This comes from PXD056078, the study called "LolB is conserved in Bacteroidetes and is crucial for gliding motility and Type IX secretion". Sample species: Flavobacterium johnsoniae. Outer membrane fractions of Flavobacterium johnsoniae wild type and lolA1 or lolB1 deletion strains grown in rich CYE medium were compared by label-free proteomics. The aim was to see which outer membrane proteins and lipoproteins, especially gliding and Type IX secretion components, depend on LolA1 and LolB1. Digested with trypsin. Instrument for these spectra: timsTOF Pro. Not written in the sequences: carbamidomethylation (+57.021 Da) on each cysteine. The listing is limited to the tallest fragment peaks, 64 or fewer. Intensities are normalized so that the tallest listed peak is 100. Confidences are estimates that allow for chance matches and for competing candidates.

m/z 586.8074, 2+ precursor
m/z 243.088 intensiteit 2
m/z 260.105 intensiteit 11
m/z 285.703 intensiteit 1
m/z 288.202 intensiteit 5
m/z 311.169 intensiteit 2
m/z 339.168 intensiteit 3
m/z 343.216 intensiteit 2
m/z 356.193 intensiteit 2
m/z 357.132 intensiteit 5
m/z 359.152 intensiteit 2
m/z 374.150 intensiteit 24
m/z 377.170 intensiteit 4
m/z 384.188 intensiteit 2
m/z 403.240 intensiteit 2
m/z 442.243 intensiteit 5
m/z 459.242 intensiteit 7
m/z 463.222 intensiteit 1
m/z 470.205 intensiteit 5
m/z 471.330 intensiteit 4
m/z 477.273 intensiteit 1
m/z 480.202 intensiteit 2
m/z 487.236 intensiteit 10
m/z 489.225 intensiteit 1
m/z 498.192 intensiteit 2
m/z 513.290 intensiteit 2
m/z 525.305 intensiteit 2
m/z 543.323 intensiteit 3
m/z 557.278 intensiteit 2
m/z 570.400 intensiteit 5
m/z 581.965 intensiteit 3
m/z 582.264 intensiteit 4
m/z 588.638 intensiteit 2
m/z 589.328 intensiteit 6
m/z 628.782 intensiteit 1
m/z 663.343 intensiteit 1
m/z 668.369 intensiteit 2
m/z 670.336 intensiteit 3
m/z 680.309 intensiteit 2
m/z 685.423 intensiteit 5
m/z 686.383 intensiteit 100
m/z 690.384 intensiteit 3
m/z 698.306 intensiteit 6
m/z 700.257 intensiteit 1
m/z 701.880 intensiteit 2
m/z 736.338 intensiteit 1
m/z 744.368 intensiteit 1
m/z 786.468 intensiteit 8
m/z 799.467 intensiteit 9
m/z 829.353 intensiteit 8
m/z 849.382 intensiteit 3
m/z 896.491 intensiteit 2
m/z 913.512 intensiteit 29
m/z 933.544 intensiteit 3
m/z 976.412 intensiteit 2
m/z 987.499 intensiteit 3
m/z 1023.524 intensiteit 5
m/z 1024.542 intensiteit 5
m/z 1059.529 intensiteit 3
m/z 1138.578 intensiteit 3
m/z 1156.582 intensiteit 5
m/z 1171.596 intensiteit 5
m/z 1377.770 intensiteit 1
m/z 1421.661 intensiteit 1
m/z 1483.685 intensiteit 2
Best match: MQNIPSVDLR (0.99)
PTMs: none | Elemental formula: C49H85N15O16S | Calculated monoisotopic mass: 1171.6019 Da | Bond coverage: 5 of 9 | Neutral mass: 1171.600 Da | Residues the ladder does not order: M1-Q2, S6-D8, L9-R10
What each peak is:
m/z 243.088 intensiteit 2 = n/a
m/z 260.105 intensiteit 11 = b2
m/z 285.703 intensiteit 1 = n/a
m/z 288.202 intensiteit 5 = y2
m/z 311.169 intensiteit 2 = n/a
m/z 339.168 intensiteit 3 = n/a
m/z 343.216 intensiteit 2 = n/a
m/z 356.193 intensiteit 2 = internal-QNI
m/z 357.132 intensiteit 5 = n/a
m/z 359.152 intensiteit 2 = n/a
m/z 374.150 intensiteit 24 = b3
m/z 377.170 intensiteit 4 = n/a
m/z 384.188 intensiteit 2 = n/a
m/z 403.240 intensiteit 2 = n/a
m/z 442.243 intensiteit 5 = n/a
m/z 459.242 intensiteit 7 = a4
m/z 463.222 intensiteit 1 = n/a
m/z 470.205 intensiteit 5 = b4-NH3
m/z 471.330 intensiteit 4 = n/a
m/z 477.273 intensiteit 1 = n/a
m/z 480.202 intensiteit 2 = n/a
m/z 487.236 intensiteit 10 = b4
m/z 489.225 intensiteit 1 = n/a
m/z 498.192 intensiteit 2 = n/a
m/z 513.290 intensiteit 2 = n/a
m/z 525.305 intensiteit 2 = n/a
m/z 543.323 intensiteit 3 = n/a
m/z 557.278 intensiteit 2 = n/a
m/z 570.400 intensiteit 5 = n/a
m/z 581.965 intensiteit 3 = n/a
m/z 582.264 intensiteit 4 = n/a
m/z 588.638 intensiteit 2 = n/a
m/z 589.328 intensiteit 6 = y5
m/z 628.782 intensiteit 1 = n/a
m/z 663.343 intensiteit 1 = n/a
m/z 668.369 intensiteit 2 = y6-H2O
m/z 670.336 intensiteit 3 = n/a
m/z 680.309 intensiteit 2 = n/a
m/z 685.423 intensiteit 5 = n/a
m/z 686.383 intensiteit 100 = y6
m/z 690.384 intensiteit 3 = n/a
m/z 698.306 intensiteit 6 = n/a
m/z 700.257 intensiteit 1 = n/a
m/z 701.880 intensiteit 2 = n/a
m/z 736.338 intensiteit 1 = n/a
m/z 744.368 intensiteit 1 = n/a
m/z 786.468 intensiteit 8 = n/a
m/z 799.467 intensiteit 9 = y7
m/z 829.353 intensiteit 8 = n/a
m/z 849.382 intensiteit 3 = n/a
m/z 896.491 intensiteit 2 = y8-NH3
m/z 913.512 intensiteit 29 = y8
m/z 933.544 intensiteit 3 = n/a
m/z 976.412 intensiteit 2 = n/a
m/z 987.499 intensiteit 3 = n/a
m/z 1023.524 intensiteit 5 = n/a
m/z 1024.542 intensiteit 5 = y9-NH3
m/z 1059.529 intensiteit 3 = n/a
m/z 1138.578 intensiteit 3 = n/a
m/z 1156.582 intensiteit 5 = n/a
m/z 1171.596 intensiteit 5 = n/a
m/z 1377.770 intensiteit 1 = n/a
m/z 1421.661 intensiteit 1 = n/a
m/z 1483.685 intensiteit 2 = n/a